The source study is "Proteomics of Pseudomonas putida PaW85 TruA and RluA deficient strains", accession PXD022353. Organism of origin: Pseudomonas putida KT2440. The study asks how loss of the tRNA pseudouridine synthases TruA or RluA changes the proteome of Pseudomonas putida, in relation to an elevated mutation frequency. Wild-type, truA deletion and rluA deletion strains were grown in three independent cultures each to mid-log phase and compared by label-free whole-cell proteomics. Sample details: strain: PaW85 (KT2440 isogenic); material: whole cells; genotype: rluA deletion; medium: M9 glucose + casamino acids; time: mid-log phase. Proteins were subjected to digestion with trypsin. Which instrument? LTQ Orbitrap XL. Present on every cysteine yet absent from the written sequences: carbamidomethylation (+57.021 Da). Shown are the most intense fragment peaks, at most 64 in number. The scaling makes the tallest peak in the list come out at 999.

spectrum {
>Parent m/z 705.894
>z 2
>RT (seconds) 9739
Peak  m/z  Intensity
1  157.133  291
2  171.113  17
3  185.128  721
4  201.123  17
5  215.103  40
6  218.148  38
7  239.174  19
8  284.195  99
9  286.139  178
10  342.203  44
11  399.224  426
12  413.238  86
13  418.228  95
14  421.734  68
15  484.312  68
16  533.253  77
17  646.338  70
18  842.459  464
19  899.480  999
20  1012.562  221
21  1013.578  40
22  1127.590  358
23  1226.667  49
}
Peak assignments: y2+ 218.148, y4+ 418.228, y5+ 533.253, y6+ 646.338, y8+ 842.459, y8++ 421.734, y9+ 899.480, y10+ 1012.562, y11+ 1127.590, y12+ 1226.667, b2+ 185.128, b3+ 284.195, b4+ 399.224, y2-NH3+ 201.123, a2+ 157.133, int(AV) 171.113, int(VD) 215.103, int(AVD) 286.139
Peptide matches:
1) LAVDIGPVIDAEAK (confidence 99%)
Modifications: none
Calculated mass: 1409.7766 Da
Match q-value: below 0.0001
Measured neutral mass: 1409.773 Da
Residues whose order the peaks leave open: L1-A2, P7-V8, A11-E12, A13-K14